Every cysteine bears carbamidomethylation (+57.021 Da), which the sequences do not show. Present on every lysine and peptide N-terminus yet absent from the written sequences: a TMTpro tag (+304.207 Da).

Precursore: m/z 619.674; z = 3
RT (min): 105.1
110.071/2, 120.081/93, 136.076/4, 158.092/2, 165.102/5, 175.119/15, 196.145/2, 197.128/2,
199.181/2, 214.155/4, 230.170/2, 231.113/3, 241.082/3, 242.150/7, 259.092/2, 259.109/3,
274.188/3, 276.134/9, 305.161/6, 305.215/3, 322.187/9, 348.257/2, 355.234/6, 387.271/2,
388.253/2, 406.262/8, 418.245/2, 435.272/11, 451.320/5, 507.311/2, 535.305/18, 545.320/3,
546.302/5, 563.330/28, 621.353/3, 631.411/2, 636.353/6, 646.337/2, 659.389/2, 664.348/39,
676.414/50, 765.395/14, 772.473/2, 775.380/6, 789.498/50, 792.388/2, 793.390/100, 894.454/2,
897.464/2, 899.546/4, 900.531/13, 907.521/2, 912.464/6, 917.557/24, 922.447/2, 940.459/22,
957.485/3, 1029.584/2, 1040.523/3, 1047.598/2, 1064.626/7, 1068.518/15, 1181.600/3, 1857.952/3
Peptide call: TEEEFQLLQIFR, probability 0.99
Chemical formula: C79[13C]7H134N18[15N]2O25 | Calculated monoisotopic mass: 1856.0005 Da | Intensity explained: 91% | Bond coverage: 11 of 11 | Protein's organism: Rattus norvegicus
Annotated peaks:
m/z 175.119: y1 +R
m/z 322.187: y2 +F
m/z 435.272: y3 +I
m/z 563.330: y4 +Q
m/z 676.414: y5 +L
m/z 789.498: y6 +L
m/z 917.557: y7 +Q
m/z 1064.626: y8 +F
m/z 406.262: b1 +T
m/z 535.305: b2 +E
m/z 664.348: b3 +E
m/z 793.390: b4 +E
m/z 940.459: b5 +F
m/z 1068.518: b6 +Q
m/z 1181.600: b7 +L
m/z 158.092: y1-17
m/z 305.161: y2-17
m/z 418.245: y3-17
m/z 545.320: y4-18
m/z 546.302: y4-17
m/z 659.389: y5-17
m/z 772.473: y6-17
m/z 900.531: y7-17
m/z 1047.598: y8-17
m/z 646.337: b3-18
m/z 775.380: b4-18
m/z 922.447: b5-18
m/z 507.311: a2
m/z 636.353: a3
m/z 765.395: a4
m/z 912.464: a5
m/z 1040.523: a6
m/z 214.155: internal QL-28
m/z 241.082: internal EE-18
m/z 242.150: internal QL
m/z 259.092: internal EE
m/z 276.134: internal FQ
m/z 355.234: internal QLL
m/z 120.081: F immonium
m/z 305.215: tag ion

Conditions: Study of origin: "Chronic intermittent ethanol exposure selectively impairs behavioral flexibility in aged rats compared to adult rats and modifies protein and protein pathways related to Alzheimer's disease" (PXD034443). The specimen is from Rattus norvegicus. The sample: material: hippocampus; time: young adult (8 weeks old at start); tmt mix: ethanol gavage and water gavage rats; fraction: 3. Enzyme: trypsin. Run on Q Exactive HF.